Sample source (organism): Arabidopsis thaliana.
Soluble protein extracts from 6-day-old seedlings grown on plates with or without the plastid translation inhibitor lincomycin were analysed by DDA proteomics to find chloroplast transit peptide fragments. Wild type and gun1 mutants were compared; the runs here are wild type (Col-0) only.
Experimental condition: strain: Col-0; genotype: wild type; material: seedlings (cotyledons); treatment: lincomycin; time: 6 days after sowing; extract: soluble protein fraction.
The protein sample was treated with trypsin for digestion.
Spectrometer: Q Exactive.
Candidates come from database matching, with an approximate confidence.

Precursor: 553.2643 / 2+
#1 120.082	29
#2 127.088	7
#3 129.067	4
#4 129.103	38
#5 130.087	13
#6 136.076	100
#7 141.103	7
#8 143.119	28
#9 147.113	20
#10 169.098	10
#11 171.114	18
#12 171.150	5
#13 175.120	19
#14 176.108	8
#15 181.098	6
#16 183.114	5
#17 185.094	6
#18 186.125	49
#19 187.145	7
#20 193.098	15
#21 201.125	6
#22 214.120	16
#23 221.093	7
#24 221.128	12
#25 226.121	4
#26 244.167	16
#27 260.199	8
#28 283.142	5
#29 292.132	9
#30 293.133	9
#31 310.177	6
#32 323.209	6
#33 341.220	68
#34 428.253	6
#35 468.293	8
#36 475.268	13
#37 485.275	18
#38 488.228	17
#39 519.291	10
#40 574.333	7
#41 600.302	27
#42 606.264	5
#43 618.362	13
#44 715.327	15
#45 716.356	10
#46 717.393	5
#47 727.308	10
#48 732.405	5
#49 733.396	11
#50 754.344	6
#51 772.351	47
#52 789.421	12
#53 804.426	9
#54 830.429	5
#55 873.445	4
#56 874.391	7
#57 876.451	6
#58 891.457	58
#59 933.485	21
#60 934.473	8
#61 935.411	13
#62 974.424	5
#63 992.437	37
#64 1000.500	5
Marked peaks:
y1 147.113
y2 244.167
y3 341.220
y4 428.253
y5 485.275
y6 600.302
y7 715.327
y8 772.351
y9 935.411
y10 992.437
b2 171.114
y1-H2O 129.103
y1-NH3 130.087
y3-H2O 323.209
y8-H2O 754.344
y10-H2O 974.424
a2 143.119
int. SP 185.094
int. GY-CO 193.098
int. GY 221.093
imm(Y) 136.076
First choice: LGYGDN(+0.98)GSPPK, 0.99
Theoretical neutral mass: 1104.5088 Da; Share of listed intensity explained: 52%; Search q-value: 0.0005